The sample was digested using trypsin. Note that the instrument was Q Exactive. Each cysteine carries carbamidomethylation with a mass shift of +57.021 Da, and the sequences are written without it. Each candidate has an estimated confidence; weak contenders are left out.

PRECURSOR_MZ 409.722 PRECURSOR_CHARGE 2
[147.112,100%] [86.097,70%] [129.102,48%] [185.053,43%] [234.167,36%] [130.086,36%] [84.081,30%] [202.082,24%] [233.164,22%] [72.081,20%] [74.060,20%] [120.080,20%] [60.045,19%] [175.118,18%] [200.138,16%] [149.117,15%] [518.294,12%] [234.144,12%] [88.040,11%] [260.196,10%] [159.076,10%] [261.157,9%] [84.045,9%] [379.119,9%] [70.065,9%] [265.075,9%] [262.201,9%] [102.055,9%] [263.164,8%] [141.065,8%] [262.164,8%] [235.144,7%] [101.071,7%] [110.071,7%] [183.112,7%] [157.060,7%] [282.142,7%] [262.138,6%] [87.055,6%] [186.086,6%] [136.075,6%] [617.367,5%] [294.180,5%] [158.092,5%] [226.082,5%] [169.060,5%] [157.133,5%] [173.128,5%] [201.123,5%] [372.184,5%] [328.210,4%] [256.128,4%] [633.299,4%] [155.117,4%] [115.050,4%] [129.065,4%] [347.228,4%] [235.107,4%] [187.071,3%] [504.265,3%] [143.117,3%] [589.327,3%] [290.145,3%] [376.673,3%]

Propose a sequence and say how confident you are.
SNVGNLSK (0.99)

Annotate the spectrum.
a1 at 60.045; immonium V at 72.081; immonium K-NH3 at 84.081; immonium L/I at 86.097; immonium N at 87.055; y1-H2O at 129.102; y1-NH3 at 130.086; y1 at 147.112; LS-CO internal at 173.128; LS-H2O internal at 183.112; b2-NH3 at 185.053; LS internal at 201.123; b2 at 202.082; y2 at 234.144; y3 at 347.228; y5 at 518.294; y6 at 617.367

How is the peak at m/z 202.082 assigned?
m/z 202.082 is b2: the first 2 residues (SN), charge 1+.

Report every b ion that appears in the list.
b2.

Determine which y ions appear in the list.
y1, y2, y3, y5 and y6.